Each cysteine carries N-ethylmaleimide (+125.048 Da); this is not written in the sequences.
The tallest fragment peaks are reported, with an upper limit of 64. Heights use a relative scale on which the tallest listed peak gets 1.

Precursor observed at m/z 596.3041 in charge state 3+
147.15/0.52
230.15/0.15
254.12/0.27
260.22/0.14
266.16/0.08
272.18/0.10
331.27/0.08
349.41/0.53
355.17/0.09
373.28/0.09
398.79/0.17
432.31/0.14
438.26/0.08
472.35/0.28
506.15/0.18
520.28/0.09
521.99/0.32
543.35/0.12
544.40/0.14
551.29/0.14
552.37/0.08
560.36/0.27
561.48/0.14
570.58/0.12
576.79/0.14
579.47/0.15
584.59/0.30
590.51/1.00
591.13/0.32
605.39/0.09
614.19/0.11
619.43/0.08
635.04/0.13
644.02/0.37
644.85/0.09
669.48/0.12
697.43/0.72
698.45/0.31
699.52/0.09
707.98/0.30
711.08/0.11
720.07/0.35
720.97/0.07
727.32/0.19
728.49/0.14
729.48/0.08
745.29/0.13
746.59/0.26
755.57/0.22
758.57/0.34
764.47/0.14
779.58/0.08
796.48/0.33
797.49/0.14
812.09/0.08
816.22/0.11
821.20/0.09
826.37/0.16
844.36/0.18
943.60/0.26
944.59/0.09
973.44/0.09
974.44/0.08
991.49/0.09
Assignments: y1 +K = 147.15, y2 +I = 260.22, y3 +A = 331.27, y4 +T = 432.31, y5 +Q = 560.36, y6 +H = 697.43, y6++ = 349.41, y7 +V = 796.48, y7++ = 398.79, y7+++ = 266.16, y8 +F = 943.60, y9++ +V = 521.99, y10++ +D = 579.47, y11++ +E = 644.02, y12++ +K = 707.98, y13++ +T = 758.57, y14++ +D = 816.22, b2 +[Acetyl]-ND = 272.18, b6 = 745.29, b7 +V = 844.36, b8 +F = 991.49, b13++ = 764.47, b14++ +I = 821.20, y5-NH3 = 543.35, y11-H2O++ = 635.04, b2-H2O = 254.12, b3-H2O = 355.17, b6-H2O = 727.32, b7-H2O = 826.37, b8-H2O = 973.44, b10-H2O++ = 605.39, b11-H2O++ = 669.48, b12-H2O++ = 720.07, b13-H2O++ = 755.57, b14-H2O++ = 812.09, b6++ or b3 = 373.28, y8++ or y12+++ = 472.35, precursor-H2O+++ = 590.51, y6 isotope = 698.45, y7 isotope = 797.49, y8 isotope = 944.59
Rank 1: [Acetyl]-NDTKEDVFVHQTAIK, probability 0.80

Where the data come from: Organisms in this study: Homo sapiens and Mus musculus. The sample: extract: in-gel tryptic digest. The proteins had been digested by trypsin. MS/MS on Orbitrap Fusion Lumos, fragmentation by HCD. Low-resolution MS/MS; allow 0.5 m/z on fragment masses.